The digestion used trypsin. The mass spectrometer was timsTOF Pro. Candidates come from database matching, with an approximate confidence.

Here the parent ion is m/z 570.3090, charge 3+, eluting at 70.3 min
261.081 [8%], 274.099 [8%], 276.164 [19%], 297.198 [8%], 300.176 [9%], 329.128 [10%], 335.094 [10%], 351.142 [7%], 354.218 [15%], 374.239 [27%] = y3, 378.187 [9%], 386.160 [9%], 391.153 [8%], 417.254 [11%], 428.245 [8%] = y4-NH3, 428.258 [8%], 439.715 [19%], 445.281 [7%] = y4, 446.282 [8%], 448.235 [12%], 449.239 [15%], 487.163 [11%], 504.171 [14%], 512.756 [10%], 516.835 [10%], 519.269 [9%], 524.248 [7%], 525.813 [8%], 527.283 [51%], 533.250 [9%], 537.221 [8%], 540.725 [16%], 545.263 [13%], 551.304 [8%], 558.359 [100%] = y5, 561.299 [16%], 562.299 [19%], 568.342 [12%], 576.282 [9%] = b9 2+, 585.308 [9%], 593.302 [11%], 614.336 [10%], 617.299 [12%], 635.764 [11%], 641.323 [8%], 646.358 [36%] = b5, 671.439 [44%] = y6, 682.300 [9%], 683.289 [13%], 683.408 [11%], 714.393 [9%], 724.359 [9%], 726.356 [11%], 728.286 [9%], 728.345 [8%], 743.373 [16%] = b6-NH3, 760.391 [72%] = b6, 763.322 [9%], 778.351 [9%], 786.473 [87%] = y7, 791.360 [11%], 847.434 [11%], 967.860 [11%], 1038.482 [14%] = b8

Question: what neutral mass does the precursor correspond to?
The neutral mass is 1707.905 Da, from (m/z − 1.00728) × 3.

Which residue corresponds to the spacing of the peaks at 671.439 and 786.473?
The gap amounts to 115.034; the matching residue is aspartate (D) at residue mass 115.027.

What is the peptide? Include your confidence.
#1 FKLEQNYDLIANLK, 99%